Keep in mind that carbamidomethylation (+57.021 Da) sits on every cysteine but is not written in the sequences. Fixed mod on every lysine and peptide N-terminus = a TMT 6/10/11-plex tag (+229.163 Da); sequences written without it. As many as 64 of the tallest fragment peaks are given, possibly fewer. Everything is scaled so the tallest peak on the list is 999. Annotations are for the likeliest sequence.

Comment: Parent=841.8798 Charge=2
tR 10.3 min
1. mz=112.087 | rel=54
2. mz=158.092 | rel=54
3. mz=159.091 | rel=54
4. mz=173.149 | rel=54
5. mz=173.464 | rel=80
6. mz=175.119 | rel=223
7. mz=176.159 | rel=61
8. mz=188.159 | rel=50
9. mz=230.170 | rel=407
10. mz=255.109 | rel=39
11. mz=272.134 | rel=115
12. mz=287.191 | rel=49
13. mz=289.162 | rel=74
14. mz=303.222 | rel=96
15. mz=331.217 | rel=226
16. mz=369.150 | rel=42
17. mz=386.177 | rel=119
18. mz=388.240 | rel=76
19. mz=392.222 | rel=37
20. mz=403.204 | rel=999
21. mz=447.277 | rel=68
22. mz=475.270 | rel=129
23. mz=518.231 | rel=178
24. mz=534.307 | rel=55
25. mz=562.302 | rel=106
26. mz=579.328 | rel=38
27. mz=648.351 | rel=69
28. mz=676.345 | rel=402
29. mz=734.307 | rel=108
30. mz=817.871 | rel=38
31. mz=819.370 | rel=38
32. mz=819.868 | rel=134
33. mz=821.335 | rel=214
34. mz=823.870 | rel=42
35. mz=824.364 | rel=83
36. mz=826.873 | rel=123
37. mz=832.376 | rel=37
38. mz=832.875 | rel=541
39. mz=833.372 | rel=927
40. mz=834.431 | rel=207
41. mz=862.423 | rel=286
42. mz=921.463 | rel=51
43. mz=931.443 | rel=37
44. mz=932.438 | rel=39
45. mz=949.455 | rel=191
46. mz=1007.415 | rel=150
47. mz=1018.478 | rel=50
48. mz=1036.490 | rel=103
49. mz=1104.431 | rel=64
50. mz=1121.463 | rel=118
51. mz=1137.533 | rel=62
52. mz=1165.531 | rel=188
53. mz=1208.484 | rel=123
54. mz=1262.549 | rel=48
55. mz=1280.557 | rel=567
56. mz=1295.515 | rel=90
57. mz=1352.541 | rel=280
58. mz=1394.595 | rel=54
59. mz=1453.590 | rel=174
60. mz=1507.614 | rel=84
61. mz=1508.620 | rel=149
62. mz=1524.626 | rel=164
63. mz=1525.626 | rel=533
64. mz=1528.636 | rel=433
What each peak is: 112.087 imm(R-NH3); 158.092 y1-NH3; 159.091 imm(W); 175.119 y1; 230.170 whole tag; 272.134 y2-NH3; 289.162 y2; 303.222 a1; 331.217 b1; 386.177 y3-NH3; 388.240 b2; 403.204 y3; 447.277 a3; 475.270 b3; 518.231 y4; 534.307 a4; 562.302 b4; 648.351 a5; 676.345 b5; 734.307 y6; 821.335 y7; 832.875 parent-H2O(2+); 833.372 parent-NH3(2+); 834.431 a6; 862.423 b6; 921.463 a7; 931.443 b7-H2O; 932.438 b7-H2O 13C; 949.455 b7; 1007.415 y8; 1018.478 b8-H2O; 1036.490 b8; 1104.431 y9-NH3; 1121.463 y9; 1137.533 a9; 1165.531 b9; 1208.484 y10; 1262.549 b10-H2O; 1280.557 b10; 1295.515 y11; 1352.541 y12; 1394.595 b11
Possible identities:
* TGSSNWSSEDNNR (99%)
Molecular formula: C64[13C]4H104N21[15N]O28; Cleavages seen: 12 of 12; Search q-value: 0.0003; Protein match: Uncharacterized protein (CTHT_0019780, G0S360); Residues: 695-707; Residues whose order the peaks leave open: none

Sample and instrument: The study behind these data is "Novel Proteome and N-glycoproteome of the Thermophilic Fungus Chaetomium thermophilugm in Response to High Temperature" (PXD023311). Species sampled: Thermochaetoides thermophila. The sample: strain: CGMCC 3.17990; material: mycelium; medium: CCM medium; time: 3 days growth; temperature: 30, 50 and 55 °C mixed in one TMT set; fraction: 4. The proteins were cleaved with trypsin. The instrument was Q Exactive Plus, and the fragmentation method was HCD.